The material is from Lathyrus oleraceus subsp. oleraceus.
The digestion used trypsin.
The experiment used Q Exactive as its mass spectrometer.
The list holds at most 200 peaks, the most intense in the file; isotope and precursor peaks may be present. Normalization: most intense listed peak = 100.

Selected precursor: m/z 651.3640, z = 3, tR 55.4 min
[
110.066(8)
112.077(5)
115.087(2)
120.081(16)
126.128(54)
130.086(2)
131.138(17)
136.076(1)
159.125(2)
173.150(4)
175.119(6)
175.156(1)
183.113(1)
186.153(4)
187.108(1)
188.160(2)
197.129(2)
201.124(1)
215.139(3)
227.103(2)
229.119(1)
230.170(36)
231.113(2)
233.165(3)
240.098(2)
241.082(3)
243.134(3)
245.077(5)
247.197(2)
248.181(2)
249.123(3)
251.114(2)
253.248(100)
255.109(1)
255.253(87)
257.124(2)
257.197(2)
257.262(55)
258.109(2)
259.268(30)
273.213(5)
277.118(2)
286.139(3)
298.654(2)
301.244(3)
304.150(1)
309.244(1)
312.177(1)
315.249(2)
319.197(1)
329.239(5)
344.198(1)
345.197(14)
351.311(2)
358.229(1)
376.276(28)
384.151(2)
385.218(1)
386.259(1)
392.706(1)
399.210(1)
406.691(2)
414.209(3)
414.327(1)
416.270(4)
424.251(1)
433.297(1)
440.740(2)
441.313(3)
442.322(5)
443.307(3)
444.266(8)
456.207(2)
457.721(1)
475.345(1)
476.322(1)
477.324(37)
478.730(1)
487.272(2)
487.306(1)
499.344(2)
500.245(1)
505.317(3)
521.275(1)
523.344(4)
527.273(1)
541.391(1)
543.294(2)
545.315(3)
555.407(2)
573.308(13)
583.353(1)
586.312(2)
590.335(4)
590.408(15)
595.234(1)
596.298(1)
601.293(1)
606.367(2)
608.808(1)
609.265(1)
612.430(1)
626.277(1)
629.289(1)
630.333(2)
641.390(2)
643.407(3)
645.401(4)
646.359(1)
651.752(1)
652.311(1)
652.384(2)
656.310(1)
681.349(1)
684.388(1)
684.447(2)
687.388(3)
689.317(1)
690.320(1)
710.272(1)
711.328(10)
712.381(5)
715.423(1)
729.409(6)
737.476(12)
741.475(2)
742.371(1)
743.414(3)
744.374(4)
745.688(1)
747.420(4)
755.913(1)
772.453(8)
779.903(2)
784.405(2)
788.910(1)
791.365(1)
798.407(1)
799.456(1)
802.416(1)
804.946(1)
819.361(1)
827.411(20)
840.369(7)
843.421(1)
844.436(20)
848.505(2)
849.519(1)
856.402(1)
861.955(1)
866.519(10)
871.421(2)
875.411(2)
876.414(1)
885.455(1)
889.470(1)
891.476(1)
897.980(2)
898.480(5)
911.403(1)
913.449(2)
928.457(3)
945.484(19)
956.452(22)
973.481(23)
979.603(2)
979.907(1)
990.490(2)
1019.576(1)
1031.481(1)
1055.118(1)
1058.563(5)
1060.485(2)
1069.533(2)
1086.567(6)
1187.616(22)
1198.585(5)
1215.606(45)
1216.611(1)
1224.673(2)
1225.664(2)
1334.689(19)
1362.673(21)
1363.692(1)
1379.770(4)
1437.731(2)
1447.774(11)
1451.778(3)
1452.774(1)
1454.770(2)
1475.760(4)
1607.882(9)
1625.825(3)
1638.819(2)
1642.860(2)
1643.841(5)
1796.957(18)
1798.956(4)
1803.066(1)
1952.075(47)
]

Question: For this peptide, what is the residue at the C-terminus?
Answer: Lysine, symbol K.

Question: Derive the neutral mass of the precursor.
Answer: Mass (neutral) 1951.070 Da, computed as (m/z − 1.00728) × 3.

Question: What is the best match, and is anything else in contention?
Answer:
  (+229.16)-DVERDEIEFITK(+229.16)	firm

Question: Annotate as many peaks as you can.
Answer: 120.081 imm(F), 126.128 reporter, 131.138 reporter, 230.170 intact tag, 345.197 b1, 376.276 y1, 385.218 int. VER, 414.209 b5-NH3²⁺, 416.270 a2, 444.266 b2, 477.324 y2, 478.730 b6-NH3²⁺, 500.245 int. VERD, 545.315 a3, 573.308 b3, 590.408 y3, 712.381 b4-NH3, 729.409 b4, 737.476 y4, 779.903 b11-H2O²⁺, 788.910 b11²⁺, 827.411 b5-NH3, 844.436 b5, 848.505 y5-H2O, 866.519 y5, 945.484 a6, 956.452 b6-NH3, 973.481 b6, 979.603 y6, 1058.563 a7, 1069.533 b7-NH3, 1086.567 b7, 1187.616 a8, 1198.585 b8-NH3, 1215.606 b8, 1216.611 b8+i, 1362.673 b9, 1379.770 y9, 1475.760 b10, 1607.882 y11, 1952.075 prec

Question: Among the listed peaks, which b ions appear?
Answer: b1, b2, b3, b4, b5, b6, b7, b8, b9, b10 and b11.

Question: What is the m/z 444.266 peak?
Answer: What appears at m/z 444.266 is b2, namely the first 2 residues (DV), charge 1+.

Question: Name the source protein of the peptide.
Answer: T-complex protein 1 subunit delta (KIW84_050798, A0A9D4WID6, Pisum sativum), residues 322 to 333; number of other genes with the same peptide: 1.